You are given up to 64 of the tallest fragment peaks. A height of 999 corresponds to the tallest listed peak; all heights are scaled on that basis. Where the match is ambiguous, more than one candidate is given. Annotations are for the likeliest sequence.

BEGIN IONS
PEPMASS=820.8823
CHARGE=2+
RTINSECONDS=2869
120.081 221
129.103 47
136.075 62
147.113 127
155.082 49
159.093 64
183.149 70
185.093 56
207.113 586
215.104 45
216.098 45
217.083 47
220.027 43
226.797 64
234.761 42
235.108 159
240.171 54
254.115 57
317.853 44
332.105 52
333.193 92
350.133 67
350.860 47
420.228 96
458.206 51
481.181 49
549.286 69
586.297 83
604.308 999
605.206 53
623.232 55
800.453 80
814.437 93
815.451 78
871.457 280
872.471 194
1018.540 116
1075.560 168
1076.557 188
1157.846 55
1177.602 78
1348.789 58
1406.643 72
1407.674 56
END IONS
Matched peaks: 147.11 y1, 333.19 y2, 420.23 y3, 604.31 y5, 814.44 y7, 871.46 y8, 1018.54 y9, 1075.56 y10, 1406.64 y13, 235.11 b2, 350.13 b3, 623.23 b6, 129.10 y1-H2O, 586.30 y5-H2O, 207.11 a2, 155.08 int(GP), 185.09 int(PS), 217.08 int(DT), 458.21 int(PSSW), 120.08 imm. F, 159.09 imm. W, 1076.56 y10 isotope
Candidate peptides:
  SFDDTGFGPIPSSWK [high, 99%]
PTMs: none; Molecular formula: C76H105N17O24; Theoretical neutral mass: 1639.7518 Da; Precursor error: -1.1 ppm; Explained intensity: 73%; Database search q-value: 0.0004; Precursor neutral mass: 1639.750 Da; Order not fixed by the main ion series: S1-F2, D4-T5, P9-I10, P11-S12

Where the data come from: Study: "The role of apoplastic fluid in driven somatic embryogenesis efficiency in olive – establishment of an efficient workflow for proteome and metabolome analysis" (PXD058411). The sample material stems from Olea europaea subsp. europaea. Sample details: strain: cultivar Galega vulgar, embryogenic line; material: conditioned culture medium (secretome). The peptides result from digestion with trypsin. Instrument for these spectra: Orbitrap Exploris 240.